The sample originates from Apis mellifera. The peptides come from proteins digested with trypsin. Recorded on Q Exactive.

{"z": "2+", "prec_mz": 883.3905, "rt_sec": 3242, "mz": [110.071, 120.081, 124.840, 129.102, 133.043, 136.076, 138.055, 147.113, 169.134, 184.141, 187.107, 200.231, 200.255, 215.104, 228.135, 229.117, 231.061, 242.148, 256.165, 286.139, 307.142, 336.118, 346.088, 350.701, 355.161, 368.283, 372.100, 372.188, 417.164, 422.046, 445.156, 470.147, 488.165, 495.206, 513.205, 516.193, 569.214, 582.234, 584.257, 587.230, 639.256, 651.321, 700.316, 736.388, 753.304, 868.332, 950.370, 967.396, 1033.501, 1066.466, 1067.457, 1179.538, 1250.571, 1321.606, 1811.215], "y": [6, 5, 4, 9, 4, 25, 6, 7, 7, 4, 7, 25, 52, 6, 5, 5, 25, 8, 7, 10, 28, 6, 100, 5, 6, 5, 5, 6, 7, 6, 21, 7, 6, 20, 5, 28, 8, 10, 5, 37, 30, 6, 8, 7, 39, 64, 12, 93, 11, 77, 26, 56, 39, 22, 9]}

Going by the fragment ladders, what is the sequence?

Converting the precursor at m/z 883.3905 (2+) to neutral mass gives 1764.766 Da.

The y-ion series, read from the C-terminus, with a start of 19.018 (water plus a proton):
y1 147.113: +128.095 = K
y2 307.142: +160.029 = C(+57.02)
y4 495.206: +188.064 = a mass that would fit G + M, or S + T
y5 582.234: +87.028 = S
y6 639.256: +57.022 = G
y7 753.304: +114.048 = N
y8 868.332: +115.028 = D
y9 967.396: +99.064 = V
y10 1066.466: +99.070 = V
y11 1179.538: +113.072 = L/I
y12 1250.571: +71.033 = A
y13 1321.606: +71.035 = A
Delta (MH+ - last y): 444.17 = a stretch that the mass alone does not identify

From a start of one proton (1.007), the b ions read from the N-terminal end:
b2 231.061: +230.054 = possibly D + D
b3 346.088: +115.027 = D
b4 445.156: +99.068 = V
b5 516.193: +71.037 = A
b6 587.230: +71.037 = A
b7 700.316: +113.086 = L/I

Result: [230.054]DVAALVVDNGS[188.064]C[Carbamidomethyl]K, incomplete where a mass is shown. L = Leu or Ile.

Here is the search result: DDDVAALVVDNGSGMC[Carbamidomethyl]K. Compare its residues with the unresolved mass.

The gap of 230.054 is DD, calculated 230.054.
The gap of 188.064 is GM, calculated 188.062.
Total: 1764.766 Da calculated, 1764.766 Da from the precursor.

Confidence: 0.99
Fragment ions: y1 147.113; y2 307.142; y4 495.206; y5 582.234; y6 639.256; y7 753.304; y8 868.332; y9 967.396; y10 1066.466; y11 1179.538; y12 1250.571; y13 1321.606; b2 231.061; b3 346.088; b4 445.156; b5 516.193; b6 587.230; b7 700.316; y1-H2O 129.102; y9-NH3 950.370; b6-H2O 569.214; a4 417.164; int(DV-CO) 187.107; int(DV) 215.104; int(VAA) 242.148; int(AAL) 256.165; int(DVA) 286.139; Imm-C(cam) 133.043